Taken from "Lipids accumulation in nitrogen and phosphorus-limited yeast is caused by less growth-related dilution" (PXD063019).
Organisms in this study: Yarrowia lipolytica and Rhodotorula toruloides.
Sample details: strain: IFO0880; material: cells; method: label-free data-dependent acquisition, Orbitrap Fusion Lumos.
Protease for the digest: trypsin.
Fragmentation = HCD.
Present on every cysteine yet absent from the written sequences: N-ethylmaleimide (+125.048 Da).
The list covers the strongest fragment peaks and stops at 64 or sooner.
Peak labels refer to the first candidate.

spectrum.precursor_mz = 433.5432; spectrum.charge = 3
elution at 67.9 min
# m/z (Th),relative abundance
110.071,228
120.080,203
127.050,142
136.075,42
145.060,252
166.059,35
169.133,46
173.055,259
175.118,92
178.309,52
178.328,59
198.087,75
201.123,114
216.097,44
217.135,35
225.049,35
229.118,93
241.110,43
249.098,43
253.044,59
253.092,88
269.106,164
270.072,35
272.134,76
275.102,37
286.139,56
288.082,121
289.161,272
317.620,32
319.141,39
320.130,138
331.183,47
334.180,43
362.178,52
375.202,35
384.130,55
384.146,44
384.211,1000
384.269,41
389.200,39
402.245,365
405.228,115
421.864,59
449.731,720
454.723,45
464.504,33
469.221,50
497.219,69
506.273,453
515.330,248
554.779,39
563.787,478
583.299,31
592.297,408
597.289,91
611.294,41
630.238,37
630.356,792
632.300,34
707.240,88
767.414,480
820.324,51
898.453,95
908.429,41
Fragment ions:
175.118: y(1)
289.161: y(2)
402.245: y(3)
515.330: y(4)
630.356: y(5)
767.414: y(6)
384.211: y(6)^2
898.453: y(7)
449.731: y(7)^2
506.273: y(8)^2
563.787: y(9)^2
592.297: y(10)^2
173.055: b(2)
288.082: b(3)
272.134: y(2)-NH3
375.202: y(6)-H2O^2
554.779: y(9)-H2O^2
270.072: b(3)-H2O
145.060: a(2)
201.123: internal-DL-CO
229.118: internal-DL
241.110: internal-MH-CO
253.092: internal-HD
269.106: internal-MH
286.139: internal-GDL
384.130: internal-MHD
497.219: internal-DLMH
110.071: imm(H)
Suggested sequence: DGDLMHDLLNR [0.99]
Chemical formula: C53H87N17O19S
Error: -0.5 ppm
Intensity explained: 77%
Residues the ladder does not order: none